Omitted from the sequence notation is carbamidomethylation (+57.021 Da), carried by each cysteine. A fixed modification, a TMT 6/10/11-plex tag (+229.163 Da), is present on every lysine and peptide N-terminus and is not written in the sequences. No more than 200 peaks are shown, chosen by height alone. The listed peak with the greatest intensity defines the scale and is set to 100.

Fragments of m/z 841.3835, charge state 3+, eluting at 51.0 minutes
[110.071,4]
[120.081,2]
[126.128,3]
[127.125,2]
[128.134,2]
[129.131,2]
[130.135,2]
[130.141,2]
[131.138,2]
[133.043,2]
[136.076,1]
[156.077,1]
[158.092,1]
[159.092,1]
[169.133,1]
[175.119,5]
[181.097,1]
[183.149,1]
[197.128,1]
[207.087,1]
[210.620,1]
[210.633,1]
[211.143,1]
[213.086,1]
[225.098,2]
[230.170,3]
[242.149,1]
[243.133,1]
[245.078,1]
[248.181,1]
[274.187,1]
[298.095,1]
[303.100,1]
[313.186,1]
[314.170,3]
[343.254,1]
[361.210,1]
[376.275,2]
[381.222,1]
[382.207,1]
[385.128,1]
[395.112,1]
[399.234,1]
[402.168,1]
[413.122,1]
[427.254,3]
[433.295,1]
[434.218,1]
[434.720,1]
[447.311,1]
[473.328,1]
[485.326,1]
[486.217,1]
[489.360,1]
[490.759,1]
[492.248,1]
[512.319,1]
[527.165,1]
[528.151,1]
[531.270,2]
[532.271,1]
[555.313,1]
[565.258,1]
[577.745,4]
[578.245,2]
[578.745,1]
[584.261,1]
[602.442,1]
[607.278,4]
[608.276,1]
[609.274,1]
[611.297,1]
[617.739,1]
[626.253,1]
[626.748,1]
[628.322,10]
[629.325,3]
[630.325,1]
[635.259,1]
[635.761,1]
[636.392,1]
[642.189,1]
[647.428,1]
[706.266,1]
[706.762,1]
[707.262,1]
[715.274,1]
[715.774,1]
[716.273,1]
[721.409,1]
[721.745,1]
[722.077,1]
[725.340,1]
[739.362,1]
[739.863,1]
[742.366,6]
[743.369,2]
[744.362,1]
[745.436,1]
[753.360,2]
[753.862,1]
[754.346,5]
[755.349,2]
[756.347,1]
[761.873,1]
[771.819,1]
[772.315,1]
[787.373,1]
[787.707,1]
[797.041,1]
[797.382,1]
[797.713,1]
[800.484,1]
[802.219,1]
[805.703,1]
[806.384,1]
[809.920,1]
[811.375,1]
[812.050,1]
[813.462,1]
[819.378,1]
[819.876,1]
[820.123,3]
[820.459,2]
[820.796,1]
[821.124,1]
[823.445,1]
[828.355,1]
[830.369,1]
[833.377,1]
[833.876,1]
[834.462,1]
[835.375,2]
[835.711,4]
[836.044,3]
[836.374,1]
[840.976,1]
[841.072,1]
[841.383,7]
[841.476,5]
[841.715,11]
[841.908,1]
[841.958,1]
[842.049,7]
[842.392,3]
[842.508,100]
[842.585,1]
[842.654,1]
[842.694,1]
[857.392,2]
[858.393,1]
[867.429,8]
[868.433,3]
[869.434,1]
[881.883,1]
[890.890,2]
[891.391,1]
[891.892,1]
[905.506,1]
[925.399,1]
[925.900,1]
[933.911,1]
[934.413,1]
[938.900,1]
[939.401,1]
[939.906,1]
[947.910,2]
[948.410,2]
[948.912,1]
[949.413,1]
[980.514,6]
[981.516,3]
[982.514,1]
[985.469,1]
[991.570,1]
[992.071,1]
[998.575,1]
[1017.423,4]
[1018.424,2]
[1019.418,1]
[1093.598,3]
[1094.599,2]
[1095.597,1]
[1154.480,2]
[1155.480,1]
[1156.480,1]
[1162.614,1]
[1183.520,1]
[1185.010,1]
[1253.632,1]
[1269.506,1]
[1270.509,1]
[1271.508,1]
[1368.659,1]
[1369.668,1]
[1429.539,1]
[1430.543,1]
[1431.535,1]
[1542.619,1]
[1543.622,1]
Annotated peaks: 175.12 [y1 +R]; 274.19 [y2 +V]; 434.22 [y3 +C]; 531.27 [y4 +P]; 628.32 [y5 +P]; 742.37 [y6 +N]; 857.39 [y7 +D]; 1017.42 [y8 +C]; 1154.48 [y9 +H]; 577.75 [y9++]; 1269.51 [y10 +N(deam)]; 635.26 [y10++]; 1429.54 [y11 +C]; 715.27 [y11++]; 1542.62 [y12 +L]; 771.82 [y12++]; 828.36 [y13++ +L]; 361.21 [b1 +M]; 492.25 [b2 +M]; 607.28 [b3 +D]; 754.35 [b4 +F]; 867.43 [b5 +L]; 980.51 [b6 +L]; 1093.60 [b7 +L]; 1253.63 [b8 +C]; 1368.66 [b9 +N(deam)]; 753.36 [b10++ +H]; 833.38 [b11++ +C]; 890.89 [b12++ +D]; 947.91 [b13++ +N]; 158.09 [y1-NH3]; 611.30 [y5-NH3]; 725.34 [y6-NH3]; 626.25 [y10-H2O++]; 706.27 [y11-H2O++]; 706.76 [y11-NH3++]; 744.36 [b10-H2O++]; 881.88 [b12-H2O++]; 938.90 [b13-H2O++]; 939.40 [b13-NH3++]; 835.38 [p-H2O+++]; 841.38 [p+++]; 298.10 [internal-HC]; 413.12 [internal-CN(deam)H]; 527.17 [internal-HCDN]; 528.15 [internal-N(deam)HCD]; 110.07 [imm H]; 120.08 [imm F]; 133.04 [imm C(cam)]; 230.17 [cleaved tag]; 126.13 [tag reporter]; 127.13 [tag reporter]; 128.13 [tag reporter]; 129.13 [tag reporter]; 130.14 [tag reporter]; 130.14 [tag reporter]; 131.14 [tag reporter]; 532.27 [y4 iso1]; 578.25 [y9++ iso1]; 578.75 [y9++ iso2]; 608.28 [b3 iso1]; 609.27 [b3 iso2]; 629.33 [y5 iso1]; 630.33 [y5 iso2]; 635.76 [y10++ iso1]; 707.26 [y11-NH3++ iso1]; 715.77 [y11++ iso1]; 716.27 [y11++ iso2]; 743.37 [y6 iso1]; 753.86 [b10++ iso1]; 755.35 [b4 iso1]; 756.35 [b4 iso2]; 772.32 [y12++ iso1]; 833.88 [b11++ iso1]; 835.71 [p-H2O+++ iso1]; 836.04 [p-H2O+++ iso2]; 836.37 [p-H2O+++ iso3]; 841.72 [p+++ iso1]; 842.05 [p+++ iso2]; 858.39 [y7 iso1]; 868.43 [b5 iso1]; 869.43 [b5 iso2]; 891.39 [b12++ iso1]; 891.89 [b12++ iso2]; 939.91 [b13-NH3++ iso1]; 948.41 [b13++ iso1]; 948.91 [b13++ iso2]; 949.41 [b13++ iso3]; 981.52 [b6 iso1]; 982.51 [b6 iso2]; 1018.42 [y8 iso1]; 1094.60 [b7 iso1]; 1095.60 [b7 iso2]; 1155.48 [y9 iso1]; 1156.48 [y9 iso2]; 1270.51 [y10 iso1]; 1271.51 [y10 iso2]; 1369.67 [b9 iso1]; 1430.54 [y11 iso1]; 1431.54 [y11 iso2]; 1543.62 [y12 iso1]
Top hit: MMDFLLLCN(deam)HCDNPPCVR [0.99]
Molecular formula: C103[13C]4H169N28[15N]O31S5
Calculated mass: 2521.1247 Da
Mass error: +1.6 ppm
Cleavages seen: 17 of 17
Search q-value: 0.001
Neutral mass: 2521.129 Da

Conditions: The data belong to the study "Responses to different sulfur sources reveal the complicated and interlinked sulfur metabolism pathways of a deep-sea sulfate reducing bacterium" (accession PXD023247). Organism: Oceanidesulfovibrio marinus. Enzyme used for proteolysis: trypsin. Spectra were acquired by HCD fragmentation; the instrument was Q Exactive Plus.